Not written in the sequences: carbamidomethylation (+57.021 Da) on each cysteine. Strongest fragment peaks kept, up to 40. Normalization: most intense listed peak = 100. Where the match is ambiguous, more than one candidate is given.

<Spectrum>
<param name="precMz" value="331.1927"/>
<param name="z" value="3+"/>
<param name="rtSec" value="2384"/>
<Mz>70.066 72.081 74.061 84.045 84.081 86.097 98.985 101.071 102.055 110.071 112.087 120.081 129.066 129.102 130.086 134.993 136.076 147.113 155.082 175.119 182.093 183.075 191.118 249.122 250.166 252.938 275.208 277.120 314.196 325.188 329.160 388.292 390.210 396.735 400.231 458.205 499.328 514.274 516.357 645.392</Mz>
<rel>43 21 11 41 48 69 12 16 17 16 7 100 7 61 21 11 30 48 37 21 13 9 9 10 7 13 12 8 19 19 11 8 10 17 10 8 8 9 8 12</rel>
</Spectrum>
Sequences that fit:
1. QAFEQIKK, probability 0.99
Theoretical neutral mass: 990.5498 Da
Precursor mass error: +6.5 ppm
Protein: Structural maintenance of chromosomes protein 1A (SMC1A, Q14683)
Protein positions: 1057-1064
Protein's organism: Homo sapiens
Observed mass: 990.556 Da
Peak annotations:
74.061: y1(2+)
84.045: E-18 immonium
84.081: K-17 immonium
86.097: L/I immonium
101.071: a1
102.055: E immonium
120.081: F immonium
129.102: y1-18
130.086: y1-17
147.113: y1
182.093: b2-18
183.075: b2-17
249.122: FE-28 internal
250.166: y4-17(2+)
275.208: y2
277.120: FE internal
314.196: y5-18(2+)
325.188: p-18(3+)
329.160: b3-18
388.292: y3
396.735: y6(2+)
458.205: b4-18
499.328: y4-17
516.357: y4
645.392: y5

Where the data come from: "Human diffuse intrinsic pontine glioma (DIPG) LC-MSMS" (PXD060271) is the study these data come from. Sample from Homo sapiens. Cleavage enzyme: trypsin. Instrument = Q Exactive HF; fragmentation = HCD.